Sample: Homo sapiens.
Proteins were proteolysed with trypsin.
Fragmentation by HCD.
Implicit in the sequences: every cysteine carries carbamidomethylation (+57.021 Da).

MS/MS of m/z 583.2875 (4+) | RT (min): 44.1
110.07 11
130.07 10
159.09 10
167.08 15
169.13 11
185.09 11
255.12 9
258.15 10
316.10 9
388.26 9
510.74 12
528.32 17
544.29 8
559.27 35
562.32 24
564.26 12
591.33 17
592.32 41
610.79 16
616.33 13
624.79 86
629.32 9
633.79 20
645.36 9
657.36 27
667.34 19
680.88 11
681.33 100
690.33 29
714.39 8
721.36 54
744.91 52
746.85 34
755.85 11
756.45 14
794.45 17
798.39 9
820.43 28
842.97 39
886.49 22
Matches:
1) EMLAHGGGREPMLMVEGM(ox)LQK: 90%
Calculated mass: 2329.1051 Da | Precursor mass error: +6.8 ppm | Intensity explained: 61% | Organism: Homo sapiens
Matched peaks:
110.07 11 immonium H
130.07 10 ?
159.09 10 ?
167.08 15 ?
169.13 11 ?
185.09 11 ?
255.12 9 ?
258.15 10 y2-NH3
316.10 9 ?
388.26 9 y3
510.74 12 b10-H2O^2
528.32 17 y5-CH4SO
544.29 8 ?
559.27 35 b11-H2O^2
562.32 24 ?
564.26 12 b5-H2O
591.33 17 ?
592.32 41 y5
610.79 16 ?
616.33 13 ?
624.79 86 b12-H2O^2
629.32 9 y17^3
633.79 20 b12^2
645.36 9 ?
657.36 27 y6-CH4SO
667.34 19 ?
680.88 11 ?
681.33 100 b13-H2O^2
690.33 29 b13^2
714.39 8 ?
721.36 54 y6
744.91 52 ?
746.85 34 b14-H2O^2
755.85 11 b14^2
756.45 14 ?
794.45 17 ?
798.39 9 ?
820.43 28 y7
842.97 39 ?
886.49 22 ?